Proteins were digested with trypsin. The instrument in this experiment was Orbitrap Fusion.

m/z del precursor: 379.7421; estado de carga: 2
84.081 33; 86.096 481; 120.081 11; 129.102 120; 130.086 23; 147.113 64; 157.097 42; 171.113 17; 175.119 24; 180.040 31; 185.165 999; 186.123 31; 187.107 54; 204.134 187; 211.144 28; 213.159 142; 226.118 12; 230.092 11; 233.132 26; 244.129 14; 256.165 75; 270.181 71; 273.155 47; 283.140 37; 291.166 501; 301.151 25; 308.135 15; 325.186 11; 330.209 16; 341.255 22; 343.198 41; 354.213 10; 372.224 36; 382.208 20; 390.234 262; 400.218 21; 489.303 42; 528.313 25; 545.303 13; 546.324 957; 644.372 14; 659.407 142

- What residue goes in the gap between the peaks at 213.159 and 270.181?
  Taking the difference yields 57.022, in agreement with glycine (G), residue mass 57.021.

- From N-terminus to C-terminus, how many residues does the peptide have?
  Length: 8 residues.

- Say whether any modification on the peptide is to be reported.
  The answer is no.

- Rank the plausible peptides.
  VIGVVSGK - 99%

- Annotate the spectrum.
  84.08: K-NH3 immonium | 86.10: L/I immonium | 129.10: y1-H2O | 130.09: y1-NH3 | 147.11: y1 | 157.10: GV internal | 171.11: IG internal | 185.17: a2 | 186.12: y2-H2O | 187.11: y2-NH3 | 204.13: y2 | 213.16: b2 | 226.12: VSG-H2O internal | 244.13: VSG internal | 256.17: GVV internal | 270.18: b3 | 273.16: y3-H2O | 291.17: y3 | 330.21: y7 2+ | 343.20: GVVS internal | 372.22: y4-H2O | 390.23: y4 | 489.30: y5 | 528.31: y6-H2O | 546.32: y6 | 659.41: y7

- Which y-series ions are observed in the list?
  y1, y2, y3, y4, y5, y6 and y7.